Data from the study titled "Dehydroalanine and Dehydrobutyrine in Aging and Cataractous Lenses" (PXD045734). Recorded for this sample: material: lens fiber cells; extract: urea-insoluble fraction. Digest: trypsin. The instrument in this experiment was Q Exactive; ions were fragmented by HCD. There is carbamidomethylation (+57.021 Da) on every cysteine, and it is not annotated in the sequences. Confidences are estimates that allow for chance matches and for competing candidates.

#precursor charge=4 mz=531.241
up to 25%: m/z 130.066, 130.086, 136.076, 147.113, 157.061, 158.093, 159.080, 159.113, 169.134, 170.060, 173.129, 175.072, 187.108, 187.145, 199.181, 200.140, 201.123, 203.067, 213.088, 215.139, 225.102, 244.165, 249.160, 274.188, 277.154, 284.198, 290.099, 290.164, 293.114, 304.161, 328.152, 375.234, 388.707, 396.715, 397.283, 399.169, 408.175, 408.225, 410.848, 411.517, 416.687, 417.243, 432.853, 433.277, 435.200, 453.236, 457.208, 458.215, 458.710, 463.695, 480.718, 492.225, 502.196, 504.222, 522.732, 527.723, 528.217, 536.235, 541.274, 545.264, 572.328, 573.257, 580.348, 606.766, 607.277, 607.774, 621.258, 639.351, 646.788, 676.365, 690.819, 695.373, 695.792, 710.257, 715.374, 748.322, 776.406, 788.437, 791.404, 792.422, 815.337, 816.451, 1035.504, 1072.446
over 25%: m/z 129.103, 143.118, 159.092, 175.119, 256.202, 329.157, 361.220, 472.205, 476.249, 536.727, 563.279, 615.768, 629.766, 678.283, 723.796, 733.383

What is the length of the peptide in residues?
It has 18 residues.

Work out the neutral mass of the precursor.
Computed: 2120.935 Da. Method: (m/z − 1.00728) × 4.

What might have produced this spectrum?
* RGDYADHQQ[Deamidated]WMGLSDSVR	good
* RGDYADHQ[Deamidated]QWMGLSDSVR	speculative

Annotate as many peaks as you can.
* 175.119 = y1+
* 274.188 = y2+
* 361.220 = y3+
* 476.249 = y4+
* 563.279 = y5+
* 676.365 = y6+
* 733.383 = y7+
* 329.157 = b3+
* 492.225 = b4+
* 678.283 = b6+
* 815.337 = b7+
* 408.175 = b7++
* 472.205 = b8++
* 1072.446 = b9+
* 536.727 = b9++
* 629.766 = b10++
* 723.796 = b12++
* 158.093 = y1-NH3+
* 545.264 = y5-H2O+
* 715.374 = y7-H2O+
* 399.169 = b7-H2O++
* 463.695 = b8-NH3++
* 527.723 = b9-H2O++
* 528.217 = b9-NH3++
* 621.258 = b10-NH3++
* 159.113 = internal SV-CO
* 173.129 = internal LS-CO
* 175.072 = internal SD-CO
* 187.108 = internal SV
* 201.123 = internal LS
* 203.067 = internal SD
* 290.099 = internal SDS
* 136.076 = immonium Y
* 159.092 = immonium W

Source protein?
Gamma-crystallin D (CRYGD, P07320), residues 60 to 77.

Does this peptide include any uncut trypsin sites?
Missed cleavages: 1; C-terminal to R1.

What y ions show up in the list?
y1, y2, y3, y4, y5, y6 and y7.

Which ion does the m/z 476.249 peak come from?
What appears at m/z 476.249 is y4+, namely the last 4 residues (DSVR), charge 1+.